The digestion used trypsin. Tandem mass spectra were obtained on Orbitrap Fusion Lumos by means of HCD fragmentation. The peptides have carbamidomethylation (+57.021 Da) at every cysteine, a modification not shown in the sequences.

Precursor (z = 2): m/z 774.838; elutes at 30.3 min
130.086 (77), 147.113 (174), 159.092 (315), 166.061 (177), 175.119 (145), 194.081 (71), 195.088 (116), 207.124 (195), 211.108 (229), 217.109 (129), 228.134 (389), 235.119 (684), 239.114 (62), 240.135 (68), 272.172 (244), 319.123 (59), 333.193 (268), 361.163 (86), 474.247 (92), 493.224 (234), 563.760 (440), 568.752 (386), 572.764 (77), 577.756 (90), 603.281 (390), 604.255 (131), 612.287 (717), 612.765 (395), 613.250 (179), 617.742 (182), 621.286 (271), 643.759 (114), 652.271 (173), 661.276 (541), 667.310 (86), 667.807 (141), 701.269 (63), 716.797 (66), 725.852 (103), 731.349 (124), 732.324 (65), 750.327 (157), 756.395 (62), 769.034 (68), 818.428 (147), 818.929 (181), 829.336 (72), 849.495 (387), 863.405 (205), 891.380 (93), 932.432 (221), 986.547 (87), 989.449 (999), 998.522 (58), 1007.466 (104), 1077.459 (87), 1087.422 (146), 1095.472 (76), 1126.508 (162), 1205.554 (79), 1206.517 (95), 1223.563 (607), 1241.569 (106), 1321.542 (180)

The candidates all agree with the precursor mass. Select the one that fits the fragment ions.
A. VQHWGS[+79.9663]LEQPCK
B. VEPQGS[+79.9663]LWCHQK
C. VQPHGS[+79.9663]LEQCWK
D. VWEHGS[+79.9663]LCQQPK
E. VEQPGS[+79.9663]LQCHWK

(C)
Ion types: b and y; matched: 4 for A, 1 for B, 10 for C, 1 for D and 2 for E.

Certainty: near certain
Matched peaks: 130.086 [y1-NH3+], 147.113 [y1+], 159.092 [immonium W], 195.088 [HG internal], 207.124 [PH-CO internal], 211.108 [b2-NH3+], 228.134 [b2+], 235.119 [PH internal], 333.193 [y2+], 493.224 [y3+], 563.760 [y9-H3PO4++], 604.255 [y4-NH3+], 612.287 [y10-H3PO4++], 621.286 [y4+], 652.271 [y10-H2O++], 661.276 [y10++], 701.269 [PHGS[+79.9663]LE internal], 716.797 [y11-NH3++], 725.852 [p-H3PO4++], 732.324 [y5-H2O+], 750.327 [y5+], 863.405 [y6+], 932.432 [y7-H3PO4+], 989.449 [y8-H3PO4+], 1087.422 [y8+], 1126.508 [y9-H3PO4+], 1223.563 [y10-H3PO4+], 1321.542 [y10+]